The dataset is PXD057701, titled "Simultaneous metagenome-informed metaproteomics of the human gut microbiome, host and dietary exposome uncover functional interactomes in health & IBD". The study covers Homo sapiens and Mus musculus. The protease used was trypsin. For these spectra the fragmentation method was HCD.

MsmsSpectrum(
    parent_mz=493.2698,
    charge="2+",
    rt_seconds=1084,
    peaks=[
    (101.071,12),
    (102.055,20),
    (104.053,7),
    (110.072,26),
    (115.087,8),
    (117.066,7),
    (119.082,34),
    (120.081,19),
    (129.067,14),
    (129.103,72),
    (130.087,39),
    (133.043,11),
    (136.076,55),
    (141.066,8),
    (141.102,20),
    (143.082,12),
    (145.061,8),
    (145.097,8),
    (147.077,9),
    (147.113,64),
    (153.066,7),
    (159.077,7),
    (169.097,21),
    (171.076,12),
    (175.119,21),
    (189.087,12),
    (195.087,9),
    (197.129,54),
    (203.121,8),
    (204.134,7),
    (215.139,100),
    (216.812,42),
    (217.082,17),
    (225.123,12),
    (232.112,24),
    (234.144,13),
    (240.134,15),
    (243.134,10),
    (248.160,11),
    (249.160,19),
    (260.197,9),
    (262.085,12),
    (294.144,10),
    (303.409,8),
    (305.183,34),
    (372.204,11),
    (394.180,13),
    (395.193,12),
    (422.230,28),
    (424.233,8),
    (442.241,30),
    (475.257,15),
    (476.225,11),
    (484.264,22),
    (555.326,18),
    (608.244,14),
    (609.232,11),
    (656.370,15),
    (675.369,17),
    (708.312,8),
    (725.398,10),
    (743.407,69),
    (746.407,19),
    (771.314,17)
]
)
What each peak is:
147.11 → y1 +K
248.16 → y2 +T
305.18 → y3 +G
442.24 → y4 +H
555.33 → y5 +L
656.37 → y6 +T
743.41 → y7 +S
372.20 → y7^2
243.13 → b2 +EL
129.10 → y1-H2O
130.09 → y1-NH3
424.23 → y4-H2O
725.40 → y7-H2O
225.12 → b2-H2O
102.06 → a1
215.14 → a2
484.26 → prec-H2O^2
110.07 → Imm-H
Leading candidate: ELSTLHGTK
Confidence: 99%
Mods: none | Calculated mass: 984.5240 Da | Intensity explained: 44% | Bond coverage: 7 of 8 | Protein's organism: Mus musculus | Observed mass: 984.525 Da